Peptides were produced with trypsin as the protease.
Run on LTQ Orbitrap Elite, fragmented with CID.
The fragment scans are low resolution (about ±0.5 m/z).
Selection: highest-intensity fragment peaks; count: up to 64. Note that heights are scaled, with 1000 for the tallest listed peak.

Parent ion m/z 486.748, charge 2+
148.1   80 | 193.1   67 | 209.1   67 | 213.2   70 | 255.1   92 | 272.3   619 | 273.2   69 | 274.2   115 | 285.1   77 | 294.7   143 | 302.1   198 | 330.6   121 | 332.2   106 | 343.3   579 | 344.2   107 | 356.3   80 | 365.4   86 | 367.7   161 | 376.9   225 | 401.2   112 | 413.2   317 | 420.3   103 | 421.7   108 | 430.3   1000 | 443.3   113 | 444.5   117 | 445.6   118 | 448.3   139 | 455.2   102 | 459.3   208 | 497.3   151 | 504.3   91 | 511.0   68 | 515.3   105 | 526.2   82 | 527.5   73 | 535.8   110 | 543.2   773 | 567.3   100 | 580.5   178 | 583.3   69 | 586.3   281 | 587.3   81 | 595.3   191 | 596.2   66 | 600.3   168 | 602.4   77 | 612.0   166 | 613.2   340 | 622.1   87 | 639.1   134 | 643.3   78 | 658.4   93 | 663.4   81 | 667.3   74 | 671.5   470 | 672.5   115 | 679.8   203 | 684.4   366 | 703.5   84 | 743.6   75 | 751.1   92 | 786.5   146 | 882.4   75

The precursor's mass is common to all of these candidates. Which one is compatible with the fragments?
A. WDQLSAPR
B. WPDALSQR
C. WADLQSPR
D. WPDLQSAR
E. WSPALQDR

Option A. Matched b and y ions by option: 7 for A, 2 for B, 3 for C, 1 for D and 4 for E.

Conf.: 99%
Labelled peaks:
m/z 255.1: y2-17
m/z 272.3: y2
m/z 274.2: a2
m/z 302.1: b2
m/z 343.3: y3
m/z 413.2: b3-17
m/z 430.3: y4 or b3
m/z 526.2: b4-17 or y5-17
m/z 543.2: y5 or b4
m/z 602.4: a5
m/z 613.2: b5-17
m/z 671.5: y6
m/z 672.5: y6 M+1
m/z 684.4: b6-17
m/z 786.5: y7